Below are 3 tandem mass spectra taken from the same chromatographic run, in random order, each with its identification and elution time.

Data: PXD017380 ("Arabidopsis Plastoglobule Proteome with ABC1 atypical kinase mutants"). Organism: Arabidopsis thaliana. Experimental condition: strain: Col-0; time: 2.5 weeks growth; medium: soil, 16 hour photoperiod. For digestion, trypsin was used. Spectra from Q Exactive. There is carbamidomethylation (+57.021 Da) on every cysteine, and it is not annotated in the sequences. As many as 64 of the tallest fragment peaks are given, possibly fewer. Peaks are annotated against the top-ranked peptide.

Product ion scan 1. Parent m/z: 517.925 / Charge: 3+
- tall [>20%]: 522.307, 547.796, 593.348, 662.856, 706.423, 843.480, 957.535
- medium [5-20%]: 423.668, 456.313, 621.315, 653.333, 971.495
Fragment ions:
* 522.307 = y(4)
* 593.348 = y(5) +A
* 706.423 = y(6) +L
* 843.480 = y(7) +H
* 957.535 = y(8) +N
* 547.796 = y(9)++ +H
* 621.315 = y(10)++ +M[Oxidation]
* 423.668 = b(6)++
Candidates:
- YFM[Oxidation]HNHLAFTVR	99%
RT (min): 28.6

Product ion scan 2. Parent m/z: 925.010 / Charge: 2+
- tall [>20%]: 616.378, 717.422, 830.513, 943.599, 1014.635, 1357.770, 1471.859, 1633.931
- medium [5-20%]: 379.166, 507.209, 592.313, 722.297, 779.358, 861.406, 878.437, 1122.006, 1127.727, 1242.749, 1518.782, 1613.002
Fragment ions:
* 616.378 = y(6)
* 717.422 = y(7) +T
* 830.513 = y(8) +L
* 943.599 = y(9) +I
* 1014.635 = y(10) +A
* 1127.727 = y(11) +I
* 1242.749 = y(12) +D
* 1357.770 = y(13) +D
* 1633.931 = y(15) +YL
* 379.166 = b(3) +SQY
* 722.297 = b(6) +LDD
* 507.209 = internal-YLDD
Candidates:
- SQYLDDIAILTGATVIR	99%
RT (min): 45.1

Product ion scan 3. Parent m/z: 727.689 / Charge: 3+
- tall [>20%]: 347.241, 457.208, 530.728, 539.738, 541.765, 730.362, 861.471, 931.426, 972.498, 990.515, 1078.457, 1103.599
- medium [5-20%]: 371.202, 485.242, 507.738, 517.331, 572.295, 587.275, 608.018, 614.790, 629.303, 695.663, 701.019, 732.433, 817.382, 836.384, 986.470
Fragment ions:
* 517.331 = y(5)
* 732.433 = y(7) +SQ
* 861.471 = y(8) +E
* 990.515 = y(9) +E
* 1103.599 = y(10) +I
* 371.202 = b(3) +RVD
* 485.242 = b(4) +N
* 629.303 = b(6) +SG
* 730.362 = b(7) +T
* 817.382 = b(8) +S
* 931.426 = b(9) +N
* 1078.457 = b(10) +M[Oxidation]
* 539.738 = b(10)++
* 972.498 = y(9)-H2O
* 457.208 = b(9)-H2O++
* 530.728 = b(10)-H2O++
* 587.275 = b(11)-H2O++
Candidates:
- RVDNSGTSNM[Oxidation]IEESQAVISK	99%
RT (min): 27.4